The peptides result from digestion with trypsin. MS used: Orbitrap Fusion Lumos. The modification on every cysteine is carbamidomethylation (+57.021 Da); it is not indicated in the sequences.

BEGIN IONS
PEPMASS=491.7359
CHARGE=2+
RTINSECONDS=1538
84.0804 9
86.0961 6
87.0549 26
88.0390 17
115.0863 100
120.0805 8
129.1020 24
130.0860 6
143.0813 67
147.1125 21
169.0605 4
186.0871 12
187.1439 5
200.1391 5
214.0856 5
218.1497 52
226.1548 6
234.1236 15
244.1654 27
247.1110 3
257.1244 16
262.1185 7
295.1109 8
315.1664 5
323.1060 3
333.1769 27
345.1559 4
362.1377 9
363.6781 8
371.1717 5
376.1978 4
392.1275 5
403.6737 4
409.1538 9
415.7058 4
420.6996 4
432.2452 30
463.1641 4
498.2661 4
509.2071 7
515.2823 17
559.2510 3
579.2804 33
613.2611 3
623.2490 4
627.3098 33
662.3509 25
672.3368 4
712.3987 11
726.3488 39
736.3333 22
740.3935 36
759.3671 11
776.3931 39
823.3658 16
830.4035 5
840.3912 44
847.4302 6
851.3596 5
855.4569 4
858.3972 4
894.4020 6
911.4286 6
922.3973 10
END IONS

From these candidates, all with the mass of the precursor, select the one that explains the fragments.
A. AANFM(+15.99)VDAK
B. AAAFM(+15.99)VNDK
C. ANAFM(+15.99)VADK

A, i.e. AANFM(+15.99)VDAK.

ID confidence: high
Assignments:
| m/z | ion |
|---|---|
| 84.0804 | imm K-NH3 |
| 87.0549 | imm N |
| 88.0390 | imm D |
| 115.0863 | a2+ |
| 120.0805 | imm F |
| 129.1020 | y1-H2O+ |
| 130.0860 | y1-NH3+ |
| 143.0813 | b2+ |
| 147.1125 | y1+ |
| 186.0871 | int(AN) |
| 200.1391 | y2-H2O+ |
| 218.1497 | y2+ |
| 234.1236 | int(NF-CO) |
| 247.1110 | int(M(+15.99)V) |
| 257.1244 | b3+ |
| 262.1185 | int(NF) |
| 295.1109 | int(FM(+15.99)) |
| 315.1664 | y3-H2O+ |
| 333.1769 | y3+ |
| 362.1377 | int(M(+15.99)VD) |
| 363.6781 | y6++ |
| 409.1538 | int(NFM(+15.99)) |
| 420.6996 | y7++ |
| 432.2452 | y4+ |
| 509.2071 | int(FM(+15.99)VD) |
| 515.2823 | y5-CH4SO+ |
| 579.2804 | y5+ |
| 662.3509 | y6-CH4SO+ |
| 726.3488 | y6+ |
| 776.3931 | y7-CH4SO+ |
| 823.3658 | y7-NH3+ |
| 840.3912 | y7+ |
| 847.4302 | y8-CH4SO+ |
| 894.4020 | y8-NH3+ |
| 911.4286 | y8+ |